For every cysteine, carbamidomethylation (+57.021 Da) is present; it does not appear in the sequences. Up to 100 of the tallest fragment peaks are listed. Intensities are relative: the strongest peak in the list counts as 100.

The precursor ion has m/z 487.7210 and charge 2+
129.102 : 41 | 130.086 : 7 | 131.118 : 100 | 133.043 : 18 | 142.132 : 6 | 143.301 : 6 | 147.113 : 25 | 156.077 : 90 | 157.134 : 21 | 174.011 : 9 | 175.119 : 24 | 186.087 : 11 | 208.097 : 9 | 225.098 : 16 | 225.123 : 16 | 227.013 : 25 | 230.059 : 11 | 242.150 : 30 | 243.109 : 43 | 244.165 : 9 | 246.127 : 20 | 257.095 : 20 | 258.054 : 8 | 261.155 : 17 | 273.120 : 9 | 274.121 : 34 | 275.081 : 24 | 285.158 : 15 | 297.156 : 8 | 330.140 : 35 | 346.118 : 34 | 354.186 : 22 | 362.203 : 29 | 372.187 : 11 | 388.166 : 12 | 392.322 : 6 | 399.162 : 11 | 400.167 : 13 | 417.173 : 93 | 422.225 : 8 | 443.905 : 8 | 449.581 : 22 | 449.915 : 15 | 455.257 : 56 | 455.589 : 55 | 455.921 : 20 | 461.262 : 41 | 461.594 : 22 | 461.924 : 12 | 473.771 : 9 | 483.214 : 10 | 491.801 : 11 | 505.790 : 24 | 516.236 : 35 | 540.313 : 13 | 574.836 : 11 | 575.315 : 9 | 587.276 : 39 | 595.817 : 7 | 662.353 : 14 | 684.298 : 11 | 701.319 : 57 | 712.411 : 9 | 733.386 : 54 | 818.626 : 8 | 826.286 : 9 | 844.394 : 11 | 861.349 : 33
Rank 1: ICNAVSSSH
Confidence in the match: confident
Elemental formula: C38H63N13O15S
Precursor mass error: -1.3 ppm
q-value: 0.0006
Protein's organism: Homo sapiens
Cleavage: one end was not made by the enzyme
Order not shown by the fragments: none
Ions assigned: 156.077: y1; 243.109: y2; 330.140: y3; 417.173: y4; 516.236: y5; 587.276: y6; 701.319: y7; 861.349: y8; 274.121: b2; 388.166: b3; 225.098: y2-H2O; 399.162: y4-H2O; 684.298: y7-NH3; 246.127: a2; 346.118: internal-CNA; 372.187: internal-NAVS; 133.043: C(cam) immonium

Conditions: organism=Homo sapiens. Conditions of this sample: treatment: bait: KAT6A-P300 fusion. The peptides come from proteins digested with trypsin. Measured on Orbitrap Exploris 480 (HCD).